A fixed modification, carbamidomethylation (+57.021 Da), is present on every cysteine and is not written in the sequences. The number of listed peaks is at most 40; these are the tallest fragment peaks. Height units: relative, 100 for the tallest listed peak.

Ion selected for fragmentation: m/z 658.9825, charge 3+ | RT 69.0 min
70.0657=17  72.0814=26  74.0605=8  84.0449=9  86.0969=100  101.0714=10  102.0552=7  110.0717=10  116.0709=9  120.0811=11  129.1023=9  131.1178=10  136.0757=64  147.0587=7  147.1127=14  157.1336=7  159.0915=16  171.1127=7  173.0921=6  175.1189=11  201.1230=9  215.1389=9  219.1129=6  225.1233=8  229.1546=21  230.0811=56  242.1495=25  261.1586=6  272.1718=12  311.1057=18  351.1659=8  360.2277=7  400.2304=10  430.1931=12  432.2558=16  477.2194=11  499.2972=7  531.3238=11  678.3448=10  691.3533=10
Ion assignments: 175.1189 is y1; 432.2558 is y4; 531.3238 is y5; 691.3533 is y6; 311.1057 is b2; 201.1230 is VT internal; 477.2194 is PNHQ internal; 70.0657 is imm. P; 72.0814 is imm. V; 74.0605 is imm. T; 84.0449 is imm. Q-NH3; 86.0969 is imm. L/I; 101.0714 is imm. Q; 110.0717 is imm. H; 136.0757 is imm. Y; 159.0915 is imm. W
Putative peptide: YM(+15.99)PNHQPLWTCVGVTR
P(correct): 90%
Modifications: oxidation on M2
Chemical formula: C87H131N25O24S2
Theoretical neutral mass: 1973.9240 Da
Mass error: +0.8 ppm
Share of listed intensity explained: 55%
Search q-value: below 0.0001
Species: Cryptococcus neoformans

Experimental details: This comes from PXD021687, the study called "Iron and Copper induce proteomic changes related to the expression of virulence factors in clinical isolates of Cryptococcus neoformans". The sample derives from Cryptococcus neoformans VNI. Sample details: strain: clinical isolate 2807 (VNI); material: cytoplasmic protein extract of yeast cells; medium: minimal medium. Proteins were subjected to digestion with trypsin. What were the spectra measured on? Q Exactive HF.